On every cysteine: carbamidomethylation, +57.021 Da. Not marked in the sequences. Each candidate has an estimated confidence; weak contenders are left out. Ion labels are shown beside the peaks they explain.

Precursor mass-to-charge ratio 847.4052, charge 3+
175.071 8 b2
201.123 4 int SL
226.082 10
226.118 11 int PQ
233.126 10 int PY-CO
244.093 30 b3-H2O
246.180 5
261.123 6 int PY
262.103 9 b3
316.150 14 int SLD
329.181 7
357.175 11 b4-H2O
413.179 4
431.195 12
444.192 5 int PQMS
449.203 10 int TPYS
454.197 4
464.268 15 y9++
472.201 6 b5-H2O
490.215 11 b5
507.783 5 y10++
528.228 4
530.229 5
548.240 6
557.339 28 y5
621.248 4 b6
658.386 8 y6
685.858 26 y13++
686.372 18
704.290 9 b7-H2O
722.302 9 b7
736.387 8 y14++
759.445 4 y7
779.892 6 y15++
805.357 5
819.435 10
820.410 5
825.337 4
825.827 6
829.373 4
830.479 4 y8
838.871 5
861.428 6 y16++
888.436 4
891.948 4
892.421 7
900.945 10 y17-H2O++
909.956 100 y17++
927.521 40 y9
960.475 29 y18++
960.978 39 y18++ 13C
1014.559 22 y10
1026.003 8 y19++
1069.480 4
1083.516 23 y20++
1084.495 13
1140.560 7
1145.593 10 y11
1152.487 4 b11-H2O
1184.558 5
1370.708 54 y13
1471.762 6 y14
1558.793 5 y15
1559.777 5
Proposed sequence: SSSLDMTPYSTPQMSPATTPANKK
Assignment confidence: 0.99
Runners-up: none
Molecular formula: C107H174N28O39S2
Calculated mass: 2539.1934 Da
Precursor mass error: +0.1 ppm
Share of listed intensity explained: 79%

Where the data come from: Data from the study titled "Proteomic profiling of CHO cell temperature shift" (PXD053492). The sample originates from Cricetulus griseus. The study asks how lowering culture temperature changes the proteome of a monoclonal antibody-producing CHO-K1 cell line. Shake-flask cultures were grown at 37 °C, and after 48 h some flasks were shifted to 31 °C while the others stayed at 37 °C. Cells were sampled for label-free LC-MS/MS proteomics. Proteolysis: trypsin. Measured on Orbitrap Eclipse (HCD).